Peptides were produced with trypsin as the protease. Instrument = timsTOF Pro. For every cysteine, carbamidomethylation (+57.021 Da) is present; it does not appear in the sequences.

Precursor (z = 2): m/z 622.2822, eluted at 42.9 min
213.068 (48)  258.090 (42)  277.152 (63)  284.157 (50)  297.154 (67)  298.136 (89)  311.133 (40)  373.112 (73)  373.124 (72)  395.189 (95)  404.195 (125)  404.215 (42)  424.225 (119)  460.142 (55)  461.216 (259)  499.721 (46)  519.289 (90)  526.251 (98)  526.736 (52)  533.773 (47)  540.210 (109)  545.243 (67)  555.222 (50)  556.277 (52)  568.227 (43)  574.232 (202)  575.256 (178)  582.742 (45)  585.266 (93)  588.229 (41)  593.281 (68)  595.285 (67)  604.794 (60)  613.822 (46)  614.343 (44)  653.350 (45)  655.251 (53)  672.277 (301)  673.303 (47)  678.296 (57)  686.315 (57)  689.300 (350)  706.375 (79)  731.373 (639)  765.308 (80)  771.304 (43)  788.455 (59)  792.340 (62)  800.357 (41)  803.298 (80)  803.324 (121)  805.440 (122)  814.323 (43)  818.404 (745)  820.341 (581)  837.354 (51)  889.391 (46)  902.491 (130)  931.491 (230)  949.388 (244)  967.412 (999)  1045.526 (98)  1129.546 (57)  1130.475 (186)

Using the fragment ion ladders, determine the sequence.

The 2+ precursor ion, m/z 622.2822, has neutral mass 1242.550 Da.

y series (read from the C-terminus; start 19.018, water plus a proton):
y(n) 404.195: +385.177 = unidentified residues
y(n) 461.216: +57.021 = G
y(n) 575.256: +114.040 = N
y(n) 689.300: +114.044 = N
y(n) 820.341: +131.041 = M
y(n) 967.412: +147.071 = F
y(n) 1130.475: +163.063 = Y
From the end of the y ladder to the whole peptide (MH+): 113.08 = L/I

Reading from the N-terminal end, the b series starts at a proton (1.007):
b2 277.152: +276.145 = possibly L/I + Y (order not shown)
b3 424.225: +147.073 = F

Combined: LYFMNNG[gap 385.177]. These steps give only the mass of each gap. L = Leu or Ile.

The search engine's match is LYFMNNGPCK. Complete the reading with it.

385.177 Da is PC[Carbamidomethyl]K, whose residues add up to 385.178.
Total: 1242.553 Da calculated, 1242.550 Da from the precursor.

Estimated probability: 99%
Peak labels: b2 = 277.152; y3 = 404.195; b3 = 424.225; y4 = 461.216; y5 = 575.256; y6-NH3 = 672.277; y6 = 689.300; y7-NH3 = 803.324; y7 = 820.341; y8 = 967.412; y9 = 1130.475